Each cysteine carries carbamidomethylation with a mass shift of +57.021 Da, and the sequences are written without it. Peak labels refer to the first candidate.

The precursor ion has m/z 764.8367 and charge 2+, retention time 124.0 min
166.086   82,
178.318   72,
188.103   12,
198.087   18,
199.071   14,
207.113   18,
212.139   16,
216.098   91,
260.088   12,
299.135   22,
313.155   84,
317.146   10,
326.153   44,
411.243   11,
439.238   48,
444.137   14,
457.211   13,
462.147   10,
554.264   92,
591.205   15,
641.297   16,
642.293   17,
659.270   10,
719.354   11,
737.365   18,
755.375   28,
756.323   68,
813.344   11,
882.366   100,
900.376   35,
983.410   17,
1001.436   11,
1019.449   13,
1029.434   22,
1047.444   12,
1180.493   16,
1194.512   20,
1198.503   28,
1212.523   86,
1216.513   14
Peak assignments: 166.086 y1 +F | 313.155 y2 +F | 457.211 y4 +GS | 659.270 y6 +SD | 1212.523 y11 | 216.098 b2 +NT | 317.146 b3 +T | 642.293 b6 +PPM | 755.375 b7 +L | 1216.513 b12 | 1194.512 y11-H2O | 198.087 b2-H2O | 199.071 b2-NH3 | 299.135 b3-H2O | 737.365 b7-H2O | 1198.503 b12-H2O | 188.103 a2 | 756.323 precursor-NH3^2 | 260.088 int(SDG) | 326.153 int(PPM) | 439.238 int(PPML) | 554.264 int(PPMLD) | 641.297 int(PPMLDS)
Hits:
* NTTPPMLDSDGSFF 0.99
Molecular formula: C67H97N15O24S | Precursor mass error: +2.4 ppm | Matched intensity: 68% | Cleavages seen: 8 of 13 | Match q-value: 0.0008 | Precursor neutral mass: 1527.659 Da | Order taken from the database: N1-T2, P4-M6, S9-D10, G11-S12

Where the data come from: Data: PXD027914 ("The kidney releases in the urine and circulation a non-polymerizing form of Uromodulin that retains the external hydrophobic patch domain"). This sample is of Homo sapiens origin. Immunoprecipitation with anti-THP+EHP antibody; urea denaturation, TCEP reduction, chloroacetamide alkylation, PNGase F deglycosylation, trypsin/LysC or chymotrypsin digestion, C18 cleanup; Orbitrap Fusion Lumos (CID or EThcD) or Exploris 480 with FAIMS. Recorded for this sample: method: Orbitrap Fusion Lumos, chymotrypsin digest, EThcD. Proteolysis: chymotrypsin. How were the ions fragmented? By HCD.